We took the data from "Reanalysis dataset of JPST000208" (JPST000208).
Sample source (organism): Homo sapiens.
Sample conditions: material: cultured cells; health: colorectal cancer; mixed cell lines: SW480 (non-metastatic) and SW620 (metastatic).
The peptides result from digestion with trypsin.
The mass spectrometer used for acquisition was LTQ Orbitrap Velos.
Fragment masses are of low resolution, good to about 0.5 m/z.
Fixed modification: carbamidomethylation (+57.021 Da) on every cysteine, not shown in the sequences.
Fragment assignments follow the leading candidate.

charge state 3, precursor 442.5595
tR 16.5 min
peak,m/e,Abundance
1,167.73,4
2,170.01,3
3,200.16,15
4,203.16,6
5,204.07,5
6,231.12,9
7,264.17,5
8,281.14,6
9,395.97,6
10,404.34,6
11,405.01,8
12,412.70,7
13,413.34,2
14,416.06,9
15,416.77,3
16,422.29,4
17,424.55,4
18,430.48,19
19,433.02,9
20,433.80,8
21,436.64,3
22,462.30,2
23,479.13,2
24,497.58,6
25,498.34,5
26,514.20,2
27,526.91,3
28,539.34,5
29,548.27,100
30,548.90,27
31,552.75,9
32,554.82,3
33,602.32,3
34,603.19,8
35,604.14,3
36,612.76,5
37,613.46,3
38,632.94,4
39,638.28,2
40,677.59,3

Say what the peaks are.
412.70 -> y7++; 548.27 -> y10++; 612.76 -> y11++; 231.12 -> b2; 433.02 -> b8++; 552.75 -> b10-H2O++

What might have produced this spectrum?
TETAVFKSEEGK (99%)

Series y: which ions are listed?
y7, y10 and y11.